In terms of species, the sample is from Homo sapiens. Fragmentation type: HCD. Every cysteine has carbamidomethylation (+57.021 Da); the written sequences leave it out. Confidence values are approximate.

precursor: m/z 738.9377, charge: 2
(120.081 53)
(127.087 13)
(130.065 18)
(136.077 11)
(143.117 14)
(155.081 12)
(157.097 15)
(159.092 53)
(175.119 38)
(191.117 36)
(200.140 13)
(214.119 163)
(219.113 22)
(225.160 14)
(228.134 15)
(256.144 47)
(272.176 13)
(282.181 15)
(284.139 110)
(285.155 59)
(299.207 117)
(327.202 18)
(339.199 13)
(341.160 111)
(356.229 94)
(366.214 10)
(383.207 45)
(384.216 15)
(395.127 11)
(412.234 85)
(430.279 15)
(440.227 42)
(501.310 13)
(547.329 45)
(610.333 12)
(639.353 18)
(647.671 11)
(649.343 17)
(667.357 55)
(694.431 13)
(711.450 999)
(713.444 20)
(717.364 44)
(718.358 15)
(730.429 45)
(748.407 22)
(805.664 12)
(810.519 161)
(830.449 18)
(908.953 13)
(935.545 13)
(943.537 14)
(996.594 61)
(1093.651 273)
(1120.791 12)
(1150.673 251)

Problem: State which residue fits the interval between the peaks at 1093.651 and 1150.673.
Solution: The residue matching the gap of 57.022 is glycine (G), residue mass 57.021.

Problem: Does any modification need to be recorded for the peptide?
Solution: The answer is no.

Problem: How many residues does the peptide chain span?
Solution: The peptide has 15 residues.

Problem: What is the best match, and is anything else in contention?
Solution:
- VGGLGPWVPLAALAR (confidence 0.99)

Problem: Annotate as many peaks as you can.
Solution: {"711.450": "y7", "1093.651": "y10", "1150.673": "y11", "214.119": "b3", "810.519": "y8", "299.207": "a4", "341.160": "GPW internal", "284.139": "PW internal", "356.229": "y7++", "996.594": "y9", "285.155": "GGLG internal", "667.357": "b7", "159.092": "immonium W", "256.144": "PW-CO internal", "730.429": "prec-NH3++", "547.329": "y10++", "383.207": "PWV internal", "440.227": "GPWV internal", "175.119": "y1", "748.407": "b8-H2O", "327.202": "b4", "649.343": "b7-H2O", "430.279": "y4", "157.097": "b2", "228.134": "GGL internal", "282.181": "PLA internal", "127.087": "GP-CO internal", "501.310": "y5", "694.431": "y7-NH3", "155.081": "GP internal", "366.214": "b5-H2O"}